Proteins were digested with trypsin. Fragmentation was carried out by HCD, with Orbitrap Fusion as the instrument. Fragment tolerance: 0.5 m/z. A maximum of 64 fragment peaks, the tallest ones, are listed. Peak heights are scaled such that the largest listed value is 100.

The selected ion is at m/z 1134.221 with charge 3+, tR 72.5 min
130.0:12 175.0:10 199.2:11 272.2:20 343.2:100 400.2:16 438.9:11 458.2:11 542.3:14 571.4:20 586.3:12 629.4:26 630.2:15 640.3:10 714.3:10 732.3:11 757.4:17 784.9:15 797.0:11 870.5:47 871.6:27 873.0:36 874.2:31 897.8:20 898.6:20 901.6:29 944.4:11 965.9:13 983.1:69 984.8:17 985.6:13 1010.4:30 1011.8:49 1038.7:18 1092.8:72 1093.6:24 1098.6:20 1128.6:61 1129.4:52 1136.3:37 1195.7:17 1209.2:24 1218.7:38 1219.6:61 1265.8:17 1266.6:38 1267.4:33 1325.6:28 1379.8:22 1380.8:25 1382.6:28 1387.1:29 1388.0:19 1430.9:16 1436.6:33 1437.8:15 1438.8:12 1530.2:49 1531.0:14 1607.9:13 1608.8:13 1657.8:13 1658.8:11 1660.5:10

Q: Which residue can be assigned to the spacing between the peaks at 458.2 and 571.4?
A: The spacing of 113.2 matches leucine or isoleucine (L/I), whose residue mass is 113.1.

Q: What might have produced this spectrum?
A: RNEAASPGSGGGGGGLGPGAHGYGPSPIDLWLDAPR
Confidence in the match: 0.99

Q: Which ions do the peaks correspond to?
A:
m/z 175.0: y1
m/z 272.2: y2
m/z 343.2: y3
m/z 400.2: b3
m/z 458.2: y4
m/z 542.3: b5
m/z 571.4: y5
m/z 629.4: b6
m/z 757.4: y6
m/z 870.5: y7
m/z 871.6: y7 M+1
m/z 873.0: b21^2+
m/z 901.6: b22^2+
m/z 944.4: b31^3+
m/z 983.1: b23^2+
m/z 1010.4: y19^2+
m/z 1011.8: b24^2+
m/z 1038.7: y20^2+
m/z 1098.6: y9
m/z 1128.6: parent-18^3+
m/z 1195.7: y10
m/z 1209.2: y25^2+
m/z 1266.6: y27^2+ or b29^2+
m/z 1325.6: b16
m/z 1379.8: y12
m/z 1382.6: b17
m/z 1387.1: y30^2+
m/z 1436.6: y13
m/z 1437.8: y13 M+1
m/z 1607.9: b20
m/z 1608.8: b20 M+1